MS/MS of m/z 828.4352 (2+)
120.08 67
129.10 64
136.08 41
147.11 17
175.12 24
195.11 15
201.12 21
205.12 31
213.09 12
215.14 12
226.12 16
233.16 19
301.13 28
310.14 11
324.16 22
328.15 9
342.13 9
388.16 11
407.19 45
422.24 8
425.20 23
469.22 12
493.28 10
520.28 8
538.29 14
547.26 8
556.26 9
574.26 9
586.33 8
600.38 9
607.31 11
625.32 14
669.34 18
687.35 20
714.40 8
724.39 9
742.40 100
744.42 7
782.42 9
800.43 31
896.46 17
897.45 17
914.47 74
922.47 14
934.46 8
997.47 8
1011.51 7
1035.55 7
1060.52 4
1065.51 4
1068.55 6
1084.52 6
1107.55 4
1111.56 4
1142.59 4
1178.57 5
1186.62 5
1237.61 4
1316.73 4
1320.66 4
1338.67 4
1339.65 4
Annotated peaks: imm(Y) = 136.08 | internal PP = 195.11 | internal SL = 201.12 | y2 = 205.12 | internal TL = 215.14 | b2 = 301.13 | internal PET-H2O = 310.14 | internal PPE = 324.16 | internal PET = 328.15 | b3 = 388.16 | internal LNPP = 422.24 | internal PPET = 425.20 | b4-H2O = 469.22 | internal PPETL = 538.29 | b5-H2O = 556.26 | b5 = 574.26 | internal PPETLS = 625.32 | b6-H2O = 669.34 | b6 = 687.35 | y7-H2O = 724.39 | y7 = 742.40 | b7-H2O = 782.42 | b7 = 800.43 | b8-H2O = 896.46 | b8-NH3 = 897.45 | b8 = 914.47 | b11 = 1237.61 | b12-H2O = 1320.66 | b12 = 1338.67
Peptide candidates: {"YHSVSLLNPPETLSV": "high, 99%"}
Formula: C75H118N18O24
Monoisotopic mass: 1654.8566 Da
Precursor mass error: -0.5 ppm
Bond coverage: 9 of 14
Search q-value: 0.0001
From protein: Cyclin-A2 (Ccna2, P51943)
Position in protein: 408-422
Measured neutral mass: 1654.856 Da
Residues whose order the peaks leave open: Y1-H2, V4-S5, P9-E11, S14-V15

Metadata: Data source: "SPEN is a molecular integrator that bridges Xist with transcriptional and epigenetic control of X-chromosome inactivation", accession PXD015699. The material is from Mus musculus. Recorded for this sample: material: nuclear extract; extract: GFP-trap immunoprecipitate. The digest was prepared with trypsin. Fragmentation was carried out by HCD, with Q Exactive HF-X as the instrument.